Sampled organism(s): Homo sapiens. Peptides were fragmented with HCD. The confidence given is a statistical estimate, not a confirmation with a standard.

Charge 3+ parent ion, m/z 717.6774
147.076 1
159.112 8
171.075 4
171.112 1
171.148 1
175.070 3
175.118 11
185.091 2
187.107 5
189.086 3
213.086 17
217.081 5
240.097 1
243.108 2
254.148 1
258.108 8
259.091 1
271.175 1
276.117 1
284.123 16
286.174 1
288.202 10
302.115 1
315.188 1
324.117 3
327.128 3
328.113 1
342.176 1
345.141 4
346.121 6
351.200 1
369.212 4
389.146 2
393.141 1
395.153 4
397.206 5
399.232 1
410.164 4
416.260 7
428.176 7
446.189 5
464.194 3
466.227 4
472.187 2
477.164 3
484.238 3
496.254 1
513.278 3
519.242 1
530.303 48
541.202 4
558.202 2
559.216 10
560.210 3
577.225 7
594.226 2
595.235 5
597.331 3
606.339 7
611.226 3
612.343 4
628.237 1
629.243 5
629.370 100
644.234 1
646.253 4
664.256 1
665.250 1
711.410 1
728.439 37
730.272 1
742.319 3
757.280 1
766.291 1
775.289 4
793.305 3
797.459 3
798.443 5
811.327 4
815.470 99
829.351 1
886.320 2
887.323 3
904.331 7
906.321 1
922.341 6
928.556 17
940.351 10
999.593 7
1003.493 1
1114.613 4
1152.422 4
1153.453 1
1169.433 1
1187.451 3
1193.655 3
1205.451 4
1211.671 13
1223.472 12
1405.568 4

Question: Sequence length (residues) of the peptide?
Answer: 20 residues.

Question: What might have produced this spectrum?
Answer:
1) SSTSTMSEEPDALSVVNQLR [confident, 99%]

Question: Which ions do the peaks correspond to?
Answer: 629.370 = y5; 815.470 = y7; 530.303 = y4; 728.439 = y6; 928.556 = y8; 213.086 = PD internal; 284.123 = PDA internal; 1211.671 = y11; 1223.472 = b12; 175.118 = y1; 940.351 = b9; 288.202 = y2; 258.108 = b3-H2O; 159.112 = SV-CO internal; 606.339 = y11(2+); 577.225 = b6-H2O; 416.260 = y3; 999.593 = y9; 346.121 = SEE internal; 922.341 = b9-H2O; 187.107 = SV internal; 446.189 = b5-H2O; 217.081 = SE internal; 595.235 = b6; 397.206 = PDAL internal; 798.443 = y7-NH3; 345.141 = b4-H2O; 1152.422 = b11; 612.343 = y5-NH3; 1405.568 = b14-H2O; 171.075 = ST-H2O internal; 1205.451 = b12-H2O; 1114.613 = y10; 513.278 = y4-NH3; 597.331 = y11-H2O(2+); 477.164 = MSEE internal; 797.459 = y7-H2O; 1193.655 = y11-H2O; 189.086 = ST internal; 793.305 = b8-H2O; 484.238 = PDALS internal; 175.070 = b2; 464.194 = b5; 243.108 = NQ internal; 185.091 = PD-CO internal; 259.091 = EE internal; 342.176 = VNQ internal; 399.232 = y3-NH3; 147.076 = a2; 286.174 = SVV internal; 328.113 = SEE-H2O internal; 271.175 = y2-NH3; 315.188 = y5(2+); 276.117 = b3; 664.256 = b7-H2O; 711.410 = y6-NH3

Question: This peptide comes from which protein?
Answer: Armadillo repeat-containing protein 1 (ARMC1, Q9NVT9), residues 3 to 22.